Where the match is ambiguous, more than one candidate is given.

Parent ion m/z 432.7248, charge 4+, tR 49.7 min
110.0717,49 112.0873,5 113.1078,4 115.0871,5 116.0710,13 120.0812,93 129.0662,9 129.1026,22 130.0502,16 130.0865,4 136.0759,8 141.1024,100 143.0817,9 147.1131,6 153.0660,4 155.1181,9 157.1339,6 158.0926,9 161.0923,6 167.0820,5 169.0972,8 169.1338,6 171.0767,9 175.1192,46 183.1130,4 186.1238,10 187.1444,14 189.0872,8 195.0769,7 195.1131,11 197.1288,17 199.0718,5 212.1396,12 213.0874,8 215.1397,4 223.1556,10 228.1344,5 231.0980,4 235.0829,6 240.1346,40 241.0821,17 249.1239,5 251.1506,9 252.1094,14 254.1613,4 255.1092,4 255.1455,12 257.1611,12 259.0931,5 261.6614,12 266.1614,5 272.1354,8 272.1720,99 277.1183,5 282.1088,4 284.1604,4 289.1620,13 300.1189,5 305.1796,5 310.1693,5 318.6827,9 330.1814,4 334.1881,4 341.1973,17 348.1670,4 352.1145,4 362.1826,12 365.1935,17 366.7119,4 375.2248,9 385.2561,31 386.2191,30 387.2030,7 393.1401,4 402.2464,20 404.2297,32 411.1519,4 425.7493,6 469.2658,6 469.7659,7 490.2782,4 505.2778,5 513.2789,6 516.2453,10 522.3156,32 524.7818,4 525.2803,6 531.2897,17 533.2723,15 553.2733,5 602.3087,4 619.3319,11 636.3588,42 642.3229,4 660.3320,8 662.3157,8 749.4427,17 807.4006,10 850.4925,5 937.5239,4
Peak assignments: 175.1192 y1 +R, 272.1720 y2 +P, 385.2561 y3 +I, 522.3156 y4 +H, 261.6614 y4 2+, 636.3588 y5 +N, 318.6827 y5 2+, 749.4427 y6 +L, 375.2248 y6 2+, 850.4925 y7 +T, 425.7493 y7 2+, 937.5239 y8 +S, 469.2658 y8 2+, 186.1238 b1 +(cam)-K, 257.1611 b2 +A, 404.2297 b3 +F, 533.2723 b4 +E, 662.3157 b5 +E, 158.0926 y1-NH3, 254.1613 y2-H2O, 255.1455 y2-NH3, 619.3319 y5-NH3, 310.1693 y5-NH3 2+, 366.7119 y6-NH3 2+, 524.7818 y9-H2O 2+, 240.1346 b2-NH3, 120.0812 b2-H2O 2+, 386.2191 b3-H2O, 387.2030 b3-NH3, 516.2453 b4-NH3, 505.2778 a4, 161.0923 internal ST-CO, 171.0767 internal ST-H2O, 187.1444 internal TL-CO, 189.0872 internal ST, 197.1288 internal TL-H2O, 215.1397 internal TL, 223.1556 internal HI-CO, 228.1344 internal LN, 231.0980 internal EE-CO, 241.0821 internal EE-H2O, 249.1239 internal FE-CO, 251.1506 internal HI, 252.1094 internal NH, 259.0931 internal EE, 277.1183 internal FE, 365.1935 internal LNH, 110.0717 imm. H, 112.0873 imm. R-NH3, 469.7659 y8 2+ isotope
Best candidate: (cam)-KAFEEESTLNHIPR (more likely than not, 80%); alternatively K(cam)AFEEESTLNHIPR (less likely, 10%)
Same sequence; the site is what is uncertain.
Protein: Chitinase-like protein 4 (Chil4, Q91Z98)
Residues: 164-177
Protein's organism: Mus musculus
Precursor neutral mass: 1726.870 Da

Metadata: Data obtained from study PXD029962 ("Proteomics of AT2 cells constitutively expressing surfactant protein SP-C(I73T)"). Organism(s): Mus musculus. Sample details: strain: C57BL/6J; material: isolated lung alveolar type 2 cells; genotype: wild type (WT/CreERT). Protein digestion was performed with trypsin. Acquisition: HCD on Q Exactive HF.